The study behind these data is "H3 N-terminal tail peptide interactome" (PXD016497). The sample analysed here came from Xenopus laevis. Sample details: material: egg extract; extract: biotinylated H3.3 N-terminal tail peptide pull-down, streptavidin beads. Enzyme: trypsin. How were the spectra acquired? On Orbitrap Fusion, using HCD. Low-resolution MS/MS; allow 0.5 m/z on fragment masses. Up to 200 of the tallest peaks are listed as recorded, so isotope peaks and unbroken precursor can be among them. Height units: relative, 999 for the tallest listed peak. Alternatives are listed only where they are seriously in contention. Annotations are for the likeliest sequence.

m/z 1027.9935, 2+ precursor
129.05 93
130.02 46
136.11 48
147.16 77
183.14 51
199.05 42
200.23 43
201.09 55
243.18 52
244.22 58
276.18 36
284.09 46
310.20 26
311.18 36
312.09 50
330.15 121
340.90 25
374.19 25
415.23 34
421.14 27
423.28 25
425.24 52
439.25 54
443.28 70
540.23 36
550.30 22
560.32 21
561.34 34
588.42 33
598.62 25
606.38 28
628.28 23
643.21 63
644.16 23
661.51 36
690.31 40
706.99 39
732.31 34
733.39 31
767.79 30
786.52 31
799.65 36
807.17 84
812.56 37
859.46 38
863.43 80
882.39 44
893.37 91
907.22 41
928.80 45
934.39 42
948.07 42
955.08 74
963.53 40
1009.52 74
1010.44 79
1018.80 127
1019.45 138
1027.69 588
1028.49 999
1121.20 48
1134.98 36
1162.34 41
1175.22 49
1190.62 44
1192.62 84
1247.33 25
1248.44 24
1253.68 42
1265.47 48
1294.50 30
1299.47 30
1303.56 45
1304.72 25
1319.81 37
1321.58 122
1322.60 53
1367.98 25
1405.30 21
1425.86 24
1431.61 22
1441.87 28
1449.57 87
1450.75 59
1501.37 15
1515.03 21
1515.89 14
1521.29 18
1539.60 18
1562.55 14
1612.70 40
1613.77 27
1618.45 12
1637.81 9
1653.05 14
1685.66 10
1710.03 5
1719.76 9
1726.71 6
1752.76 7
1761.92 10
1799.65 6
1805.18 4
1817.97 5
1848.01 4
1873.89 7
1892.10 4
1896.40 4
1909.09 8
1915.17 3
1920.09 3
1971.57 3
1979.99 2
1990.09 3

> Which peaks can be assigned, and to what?
147.16 -> y1+ +K, 276.18 -> y2+ +E, 439.25 -> y3+ +Y, 540.23 -> y4+ +T, 643.21 -> y5+ +C, 893.37 -> y7+ +HL, 561.34 -> y9++ +LD, 1192.62 -> y10+ +A, 1321.58 -> y11+ +E, 661.51 -> y11++, 1449.57 -> y12+ +K, 1612.70 -> y13+ +Y, 807.17 -> y13++, 963.53 -> y16++ +AEL, 201.09 -> b2+ +EA, 330.15 -> b3+ +E, 443.28 -> b4+ +L, 606.38 -> b5+ +Y, 863.43 -> b7+ +KE, 934.39 -> b8+ +A, 706.99 -> b12++, 955.08 -> b16++, 129.05 -> y1-H2O+, 421.14 -> y3-H2O+, 183.14 -> b2-H2O+, 312.09 -> b3-H2O+, 425.24 -> b4-H2O+, 1761.92 -> b15-H2O+, 415.23 -> a4+, 1018.80 -> precursor-H2O++, 136.11 -> imm Y, 644.16 -> y5+ 13C, 1322.60 -> y11+ 13C, 1450.75 -> y12+ 13C, 1613.77 -> y13+ 13C

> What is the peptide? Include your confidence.
EAELYKEALDHLCTYEK
Probability correct: 99%